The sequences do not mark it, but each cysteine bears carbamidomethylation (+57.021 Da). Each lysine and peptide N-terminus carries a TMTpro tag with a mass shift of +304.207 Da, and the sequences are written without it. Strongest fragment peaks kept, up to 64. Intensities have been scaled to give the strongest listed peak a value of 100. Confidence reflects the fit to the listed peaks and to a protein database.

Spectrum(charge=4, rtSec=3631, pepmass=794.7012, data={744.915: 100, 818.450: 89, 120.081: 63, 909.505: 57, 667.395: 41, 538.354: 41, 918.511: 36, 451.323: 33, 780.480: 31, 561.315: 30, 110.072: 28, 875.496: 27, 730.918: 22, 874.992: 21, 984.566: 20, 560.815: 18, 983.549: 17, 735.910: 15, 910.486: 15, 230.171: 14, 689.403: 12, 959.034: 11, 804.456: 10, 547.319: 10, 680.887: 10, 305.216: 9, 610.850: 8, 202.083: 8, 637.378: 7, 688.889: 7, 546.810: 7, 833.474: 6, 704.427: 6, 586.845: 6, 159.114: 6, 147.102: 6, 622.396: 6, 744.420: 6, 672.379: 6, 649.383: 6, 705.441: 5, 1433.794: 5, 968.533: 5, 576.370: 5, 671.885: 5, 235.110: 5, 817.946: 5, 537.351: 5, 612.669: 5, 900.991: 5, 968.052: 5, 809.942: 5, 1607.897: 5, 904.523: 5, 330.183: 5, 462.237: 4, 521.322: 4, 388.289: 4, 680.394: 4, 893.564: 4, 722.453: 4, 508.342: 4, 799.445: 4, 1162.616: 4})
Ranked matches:
#1 ELRPQLMTSQFISVFSNLLESK (99%)
Elemental formula: C131[13C]14H237N31[15N]4O41S
Precursor mass error: +4.7 ppm
Explained intensity: 66%
Cleavages seen: 14 of 21
Protein: Protein zer-1 homolog (Zer1, Q80ZJ6)
Residues: 616-637
Species: Mus musculus
Neutral mass: 3174.776 Da
Order not fixed by the main ion series: E1-L6, F15-N17
Interpreted peaks: 451.32 is y1, 538.35 is y2, 667.40 is y3, 780.48 is y4, 893.56 is y5, 521.32 is b6++, 586.85 is b7++, 637.38 is b8++, 680.89 is b9++, 744.92 is b10++, 818.45 is b11++, 874.99 is b12++, 918.51 is b13++, 968.05 is b14++, 649.38 is y3-H2O, 671.89 is b9-H2O++, 672.38 is b9-NH3++, 735.91 is b10-H2O++, 809.94 is b11-NH3++, 909.51 is b13-H2O++, 959.03 is b14-H2O++, 202.08 is internal SN, 235.11 is internal FS, 462.24 is internal FSNL, 120.08 is immonium F, 305.22 is tag ion, 875.50 is b12++ iso1

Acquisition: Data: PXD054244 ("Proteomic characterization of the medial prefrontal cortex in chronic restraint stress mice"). Sampled organism(s): Mus musculus. Recorded for this sample: material: medial prefrontal cortex. Cleaved with trypsin. The mass spectrometer used for acquisition was Orbitrap Fusion Lumos.